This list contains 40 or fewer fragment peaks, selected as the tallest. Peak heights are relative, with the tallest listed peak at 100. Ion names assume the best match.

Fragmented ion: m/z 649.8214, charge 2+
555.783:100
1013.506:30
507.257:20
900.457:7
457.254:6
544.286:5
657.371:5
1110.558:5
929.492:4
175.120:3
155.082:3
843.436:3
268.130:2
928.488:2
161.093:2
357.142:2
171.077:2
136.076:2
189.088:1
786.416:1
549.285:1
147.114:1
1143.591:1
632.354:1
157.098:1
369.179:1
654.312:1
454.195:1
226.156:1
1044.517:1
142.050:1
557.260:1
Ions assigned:
y1: 175.120
y5: 457.254
y6: 544.286
y7: 657.371
y8: 786.416
y9: 843.436
y10: 900.457
y11: 1013.506
y11^2: 507.257
y12: 1110.558
y12^2: 555.783
b2: 189.088
b2-H2O: 171.077
b3-H2O: 268.130
a2: 161.093
internal-PG: 155.082
internal-P(ox)GGE: 357.142
internal-PP(ox)GGE: 454.195
internal-P(ox)GGELS: 557.260
Best hit: TSPP(ox)GGELSPGAGR
Match probability: 90%
Close rivals: none in contention
PTMs: oxidation on P4
Chemical formula: C53H87N17O21
Precursor mass error: +1.5 ppm
Explained intensity: 91%
Backbone bonds with an ion: 9 of 13
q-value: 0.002
Protein match: Forkhead box protein C2 (FOXC2, Q99958)
Location: 280-293
Measured neutral mass: 1297.628 Da
Order taken from the database: T1-S2, P10-G13

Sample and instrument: Taxon: Homo sapiens. The sample: strain: HSkMC; material: skeletal muscle cells; genotype: overexpression of Flag-tagged cFeimin; treatment: adenoviral infection; bait Flag-cFeimin; time: 48 h differentiation; extract: anti-Flag (DYKDDDK) agarose pull-down; fraction: gel region 50-75 kDa. The protease here was trypsin. Run on Orbitrap Fusion, fragmented with HCD.